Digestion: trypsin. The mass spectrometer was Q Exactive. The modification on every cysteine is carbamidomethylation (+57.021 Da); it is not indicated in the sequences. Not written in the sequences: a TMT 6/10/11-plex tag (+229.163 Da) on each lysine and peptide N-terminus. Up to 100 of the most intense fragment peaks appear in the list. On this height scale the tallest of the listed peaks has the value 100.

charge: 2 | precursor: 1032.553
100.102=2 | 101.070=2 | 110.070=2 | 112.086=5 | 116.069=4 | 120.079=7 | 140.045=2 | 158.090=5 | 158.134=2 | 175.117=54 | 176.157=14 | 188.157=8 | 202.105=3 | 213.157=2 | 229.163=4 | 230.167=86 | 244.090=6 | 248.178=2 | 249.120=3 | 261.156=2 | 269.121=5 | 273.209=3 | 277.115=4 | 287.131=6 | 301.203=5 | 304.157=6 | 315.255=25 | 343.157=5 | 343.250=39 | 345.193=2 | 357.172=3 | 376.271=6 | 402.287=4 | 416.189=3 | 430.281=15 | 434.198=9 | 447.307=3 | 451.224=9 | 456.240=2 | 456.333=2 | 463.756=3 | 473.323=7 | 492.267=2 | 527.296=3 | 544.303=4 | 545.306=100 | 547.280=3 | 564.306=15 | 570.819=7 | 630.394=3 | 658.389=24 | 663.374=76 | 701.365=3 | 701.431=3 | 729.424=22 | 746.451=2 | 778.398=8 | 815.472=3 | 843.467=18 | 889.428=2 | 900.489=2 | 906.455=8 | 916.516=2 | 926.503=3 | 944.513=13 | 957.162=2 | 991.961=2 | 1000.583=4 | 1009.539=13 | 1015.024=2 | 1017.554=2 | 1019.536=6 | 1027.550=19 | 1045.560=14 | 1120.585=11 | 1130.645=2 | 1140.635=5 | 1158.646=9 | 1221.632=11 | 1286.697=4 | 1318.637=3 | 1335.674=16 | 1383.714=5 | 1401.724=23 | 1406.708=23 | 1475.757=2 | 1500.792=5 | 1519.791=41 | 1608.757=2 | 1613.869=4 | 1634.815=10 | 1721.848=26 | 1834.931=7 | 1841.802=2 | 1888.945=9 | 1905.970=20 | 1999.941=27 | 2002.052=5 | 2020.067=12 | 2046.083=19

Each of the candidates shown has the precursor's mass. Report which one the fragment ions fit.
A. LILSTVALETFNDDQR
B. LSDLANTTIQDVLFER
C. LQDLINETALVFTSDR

The answer is LSDLANTTIQDVLFER, option B.

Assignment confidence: 99%
Peak identities: 101.070 is Imm-Q; 112.086 is Imm-R-NH3; 120.079 is Imm-F; 158.090 is y1-NH3; 175.117 is y1; 213.157 is int. VL; 230.167 is intact tag; 244.090 is int. QD; 249.120 is int. FE-CO; 261.156 is int. LF; 277.115 is int. FE; 287.131 is y2-NH3; 304.157 is y2; 315.255 is a1; 343.157 is int. QDV; 343.250 is b1; 357.172 is int. IQD; 402.287 is a2; 430.281 is b2; 434.198 is y3-NH3; 451.224 is y3; 456.240 is int. IQDV; 527.296 is b3-H2O; 545.306 is b3; 547.280 is y4-NH3; 564.306 is y4; 630.394 is a4; 658.389 is b4; 663.374 is y5; 701.431 is a5; 729.424 is b5; 778.398 is y6; 815.472 is a6; 843.467 is b6; 889.428 is y7-NH3; 906.455 is y7; 916.516 is a7; 926.503 is b7-H2O; 944.513 is b7; 1019.536 is y8; 1027.550 is b8-H2O; 1045.560 is b8; 1120.585 is y9; 1130.645 is a9; 1140.635 is b9-H2O; 1158.646 is b9; 1221.632 is y10; 1286.697 is b10; 1318.637 is y11-NH3; 1335.674 is y11; 1383.714 is b11-H2O; 1401.724 is b11; 1406.708 is y12; 1500.792 is b12; 1519.791 is y13; 1613.869 is b13; 1634.815 is y14; 1721.848 is y15